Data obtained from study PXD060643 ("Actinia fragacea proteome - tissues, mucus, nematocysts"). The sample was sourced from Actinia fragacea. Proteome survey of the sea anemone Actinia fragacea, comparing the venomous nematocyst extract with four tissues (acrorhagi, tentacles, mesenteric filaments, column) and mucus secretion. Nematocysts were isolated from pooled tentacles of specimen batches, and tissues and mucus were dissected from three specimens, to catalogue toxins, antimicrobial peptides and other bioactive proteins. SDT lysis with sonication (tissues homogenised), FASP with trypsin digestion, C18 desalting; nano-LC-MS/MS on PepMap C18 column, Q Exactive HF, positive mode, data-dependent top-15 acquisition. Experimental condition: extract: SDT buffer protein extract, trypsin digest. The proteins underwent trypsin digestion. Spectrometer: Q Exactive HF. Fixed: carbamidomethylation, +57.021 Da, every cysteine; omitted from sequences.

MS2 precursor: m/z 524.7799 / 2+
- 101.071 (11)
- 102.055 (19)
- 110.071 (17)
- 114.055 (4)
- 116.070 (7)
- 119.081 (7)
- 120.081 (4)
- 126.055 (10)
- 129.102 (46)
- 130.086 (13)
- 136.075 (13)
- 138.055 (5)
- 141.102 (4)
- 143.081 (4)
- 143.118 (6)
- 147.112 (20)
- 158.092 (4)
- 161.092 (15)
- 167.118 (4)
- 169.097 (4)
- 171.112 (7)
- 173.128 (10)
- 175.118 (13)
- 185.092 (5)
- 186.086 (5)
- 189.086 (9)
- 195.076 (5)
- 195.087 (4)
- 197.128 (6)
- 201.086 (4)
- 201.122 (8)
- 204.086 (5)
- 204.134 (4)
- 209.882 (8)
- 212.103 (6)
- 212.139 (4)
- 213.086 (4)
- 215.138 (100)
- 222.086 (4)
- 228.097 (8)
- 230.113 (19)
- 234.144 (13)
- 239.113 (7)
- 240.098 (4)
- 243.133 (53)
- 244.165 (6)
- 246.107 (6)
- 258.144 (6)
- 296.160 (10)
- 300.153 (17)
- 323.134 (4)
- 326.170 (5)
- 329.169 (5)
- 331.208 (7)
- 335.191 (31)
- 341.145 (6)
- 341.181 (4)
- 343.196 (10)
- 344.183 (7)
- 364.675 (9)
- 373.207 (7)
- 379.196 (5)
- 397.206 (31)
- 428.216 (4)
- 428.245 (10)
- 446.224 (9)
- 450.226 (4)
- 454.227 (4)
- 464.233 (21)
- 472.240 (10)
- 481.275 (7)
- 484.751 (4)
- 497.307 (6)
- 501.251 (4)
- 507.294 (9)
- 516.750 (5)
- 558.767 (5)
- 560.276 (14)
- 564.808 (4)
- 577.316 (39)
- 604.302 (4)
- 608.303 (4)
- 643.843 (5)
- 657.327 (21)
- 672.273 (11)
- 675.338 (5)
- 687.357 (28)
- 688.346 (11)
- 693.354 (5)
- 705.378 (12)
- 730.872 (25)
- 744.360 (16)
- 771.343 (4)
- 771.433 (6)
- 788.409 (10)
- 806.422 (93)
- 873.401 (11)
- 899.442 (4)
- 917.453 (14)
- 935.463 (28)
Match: LETQLETSK
Confidence in the match: 99%
Next best: -
PTMs: none | Molecular formula: C44H77N11O18 | Monoisotopic mass: 1047.5448 Da | Cleavages seen: 8 of 8 | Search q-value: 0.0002 | Protein match: Major antigen-like (LOC116302482, A0A6P8ILJ0) | Protein positions: 955-963 | Measured neutral mass: 1047.545 Da | Residues the ladder does not order: none
Ions assigned: 215.138 [a2]; 806.422 [y7]; 243.133 [b2]; 129.102 [y1-H2O]; 577.316 [y5]; 335.191 [y3]; 687.357 [y6-H2O]; 935.463 [y8]; 464.233 [y4]; 147.112 [y1]; 230.113 [int(TQ)]; 102.055 [imm. E]; 161.092 [int(TS-CO)]; 917.453 [y8-H2O]; 130.086 [y1-NH3]; 234.144 [y2]; 705.378 [y6]; 101.071 [imm. Q]; 688.346 [y6-NH3]; 343.196 [int(TQL)]; 788.409 [y7-H2O]; 472.240 [b4]; 189.086 [int(TS)]; 446.224 [y4-H2O]; 344.183 [b3]; 212.103 [int(TQ-H2O)]; 326.170 [b3-H2O]; 454.227 [b4-H2O]